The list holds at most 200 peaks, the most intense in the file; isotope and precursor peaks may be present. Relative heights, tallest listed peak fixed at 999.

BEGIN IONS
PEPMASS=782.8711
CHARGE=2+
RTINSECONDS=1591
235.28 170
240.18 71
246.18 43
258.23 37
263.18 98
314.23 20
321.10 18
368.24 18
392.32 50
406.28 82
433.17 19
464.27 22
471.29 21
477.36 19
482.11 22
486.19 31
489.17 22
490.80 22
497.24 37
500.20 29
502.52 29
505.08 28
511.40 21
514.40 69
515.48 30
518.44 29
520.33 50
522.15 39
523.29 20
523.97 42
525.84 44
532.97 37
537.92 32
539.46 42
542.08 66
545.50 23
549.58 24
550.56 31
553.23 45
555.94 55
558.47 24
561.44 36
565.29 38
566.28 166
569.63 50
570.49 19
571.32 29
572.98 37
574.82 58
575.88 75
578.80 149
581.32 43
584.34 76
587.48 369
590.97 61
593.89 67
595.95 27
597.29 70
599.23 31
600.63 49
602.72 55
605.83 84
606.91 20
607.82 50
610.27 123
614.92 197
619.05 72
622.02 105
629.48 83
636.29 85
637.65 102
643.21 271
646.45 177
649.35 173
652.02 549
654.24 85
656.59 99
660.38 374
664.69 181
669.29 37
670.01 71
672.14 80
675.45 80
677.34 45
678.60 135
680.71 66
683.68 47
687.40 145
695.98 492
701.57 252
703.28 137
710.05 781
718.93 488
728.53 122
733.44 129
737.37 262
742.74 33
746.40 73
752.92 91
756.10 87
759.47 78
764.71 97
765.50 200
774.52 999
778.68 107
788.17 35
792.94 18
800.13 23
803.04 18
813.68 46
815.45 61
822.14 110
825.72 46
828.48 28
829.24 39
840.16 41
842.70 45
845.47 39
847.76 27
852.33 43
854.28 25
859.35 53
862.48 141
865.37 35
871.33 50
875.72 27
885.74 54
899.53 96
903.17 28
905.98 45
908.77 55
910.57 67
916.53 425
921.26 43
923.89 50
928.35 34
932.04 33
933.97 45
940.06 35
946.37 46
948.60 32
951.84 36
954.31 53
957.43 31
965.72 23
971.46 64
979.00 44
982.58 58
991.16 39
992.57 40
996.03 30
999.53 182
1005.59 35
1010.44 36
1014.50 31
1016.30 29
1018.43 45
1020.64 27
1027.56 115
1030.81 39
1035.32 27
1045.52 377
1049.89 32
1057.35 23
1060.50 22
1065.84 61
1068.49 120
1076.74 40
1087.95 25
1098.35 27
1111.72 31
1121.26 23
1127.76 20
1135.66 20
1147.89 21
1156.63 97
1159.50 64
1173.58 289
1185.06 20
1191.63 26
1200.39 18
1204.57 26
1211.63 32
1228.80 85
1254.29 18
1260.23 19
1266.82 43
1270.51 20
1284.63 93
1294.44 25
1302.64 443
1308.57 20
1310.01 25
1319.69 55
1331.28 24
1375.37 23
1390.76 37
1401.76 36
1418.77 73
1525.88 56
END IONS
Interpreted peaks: 235.28 (a(2)), 246.18 (y(2)), 263.18 (b(2)), 406.28 (y(3)), 520.33 (b(4)), 566.28 (y(4)), 587.48 (y(9)^2), 649.35 (b(5)), 652.02 (y(10)^2), 660.38 (b(10)^2), 701.57 (y(11)^2), 703.28 (y(5)), 710.05 (b(11)^2), 845.47 (b(7)-NH3), 859.35 (y(6)), 862.48 (b(7)), 899.53 (y(7)-NH3), 916.53 (y(7)), 999.53 (b(8)), 1027.56 (y(8)-H2O), 1045.52 (y(8)), 1156.63 (y(9)-NH3), 1159.50 (b(9)), 1173.58 (y(9)), 1284.63 (y(10)-H2O), 1302.64 (y(10)), 1319.69 (b(10))
Possible peptides:
1. YVEKEGRHC[+57.0215]C[+57.0215]VK [99%]
Modifications: carbamidomethylation on C9 and carbamidomethylation on C10; Share of listed intensity explained: 34%; Cleavages seen: 11 of 11; Source protein: Four and a half LIM domains protein 1 (FHL1, A0A6J0V5X6); Precursor neutral mass: 1563.728 Da; Residues the ladder does not order: none

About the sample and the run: The sample originates from Pogona vitticeps. Proteolysis was carried out with trypsin. Spectra were acquired on Orbitrap Fusion Lumos. The fragment scans are low resolution (about ±0.5 m/z).